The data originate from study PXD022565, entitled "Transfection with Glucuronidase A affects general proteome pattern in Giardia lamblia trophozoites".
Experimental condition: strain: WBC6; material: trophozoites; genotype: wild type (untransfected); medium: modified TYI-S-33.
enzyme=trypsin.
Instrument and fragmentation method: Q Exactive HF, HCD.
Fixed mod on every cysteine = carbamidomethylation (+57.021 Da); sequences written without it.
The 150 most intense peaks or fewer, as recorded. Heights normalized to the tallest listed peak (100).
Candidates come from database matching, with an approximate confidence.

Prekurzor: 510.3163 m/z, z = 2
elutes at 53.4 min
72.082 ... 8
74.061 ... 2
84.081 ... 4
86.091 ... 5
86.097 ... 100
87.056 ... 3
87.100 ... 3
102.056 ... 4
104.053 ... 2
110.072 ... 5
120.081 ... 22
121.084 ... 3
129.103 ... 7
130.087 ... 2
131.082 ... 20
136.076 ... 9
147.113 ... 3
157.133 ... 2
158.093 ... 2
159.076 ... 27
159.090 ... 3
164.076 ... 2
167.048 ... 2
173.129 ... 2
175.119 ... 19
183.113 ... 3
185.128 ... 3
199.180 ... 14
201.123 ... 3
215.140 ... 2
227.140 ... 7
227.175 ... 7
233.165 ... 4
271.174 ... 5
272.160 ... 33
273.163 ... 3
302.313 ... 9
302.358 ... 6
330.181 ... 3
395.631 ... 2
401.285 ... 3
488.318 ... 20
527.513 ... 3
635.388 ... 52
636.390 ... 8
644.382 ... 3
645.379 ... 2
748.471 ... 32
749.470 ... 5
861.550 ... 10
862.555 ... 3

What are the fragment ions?
86.097 L/I immonium, 635.388 y5, 272.160 b3, 748.471 y6, 159.076 b2, 120.081 F immonium, 488.318 y4, 131.082 a2, 175.119 y1, 199.180 internal LL-CO, 861.550 y7, 636.390 y5 isotope, 227.175 internal LL, 271.174 y2-NH3, 749.470 y6 isotope, 185.128 internal AL, 87.100 L/I immonium isotope, 201.123 internal SL, 401.285 y3, 862.555 y7 isotope, 121.084 F immonium isotope, 273.163 b3 isotope, 183.113 internal SL-H2O, 157.133 internal AL-CO, 173.129 internal SL-CO, 158.093 y1-NH3

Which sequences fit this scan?
SALLFSLLR (prob. 99%)